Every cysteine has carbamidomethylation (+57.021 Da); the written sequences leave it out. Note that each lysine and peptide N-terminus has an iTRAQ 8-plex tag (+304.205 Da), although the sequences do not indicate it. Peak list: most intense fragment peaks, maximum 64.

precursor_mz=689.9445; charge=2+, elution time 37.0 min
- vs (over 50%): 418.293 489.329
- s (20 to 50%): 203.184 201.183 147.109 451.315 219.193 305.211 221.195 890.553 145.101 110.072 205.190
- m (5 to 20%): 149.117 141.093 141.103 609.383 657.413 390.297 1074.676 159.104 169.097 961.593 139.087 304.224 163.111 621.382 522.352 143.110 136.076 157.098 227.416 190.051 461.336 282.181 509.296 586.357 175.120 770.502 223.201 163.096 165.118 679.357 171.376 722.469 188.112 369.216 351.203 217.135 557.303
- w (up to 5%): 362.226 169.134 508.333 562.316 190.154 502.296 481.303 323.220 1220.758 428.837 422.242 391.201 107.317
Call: LAPALSAK
Certainty: 99%
Molecular formula: C49[13C]14H111N15[15N]2O16
Matched intensity: 37%
Backbone bonds with an ion: 6 of 7
Source protein: Transaldolase (TALDO1, A0A452E613)
Location: 216-223
Measured neutral mass: 1377.874 Da
Marked peaks: 282.181 (int PAL) | 305.211 (intact tag) | 390.297 (a1) | 418.293 (b1) | 451.315 (y1) | 461.336 (a2) | 481.303 (y7++) | 489.329 (b2) | 522.352 (y2) | 609.383 (y3) | 657.413 (b4) | 722.469 (y4) | 770.502 (b5) | 890.553 (y6) | 961.593 (y7)

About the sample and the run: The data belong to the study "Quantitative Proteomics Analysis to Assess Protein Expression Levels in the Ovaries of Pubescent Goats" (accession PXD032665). The analysed material came from Capra hircus. The sample: strain: Anhui white goat; material: ovary; itraq mix: prepubertal and pubertal ovaries. The sample was digested using trypsin. Mass spectrometer: Q Exactive HF.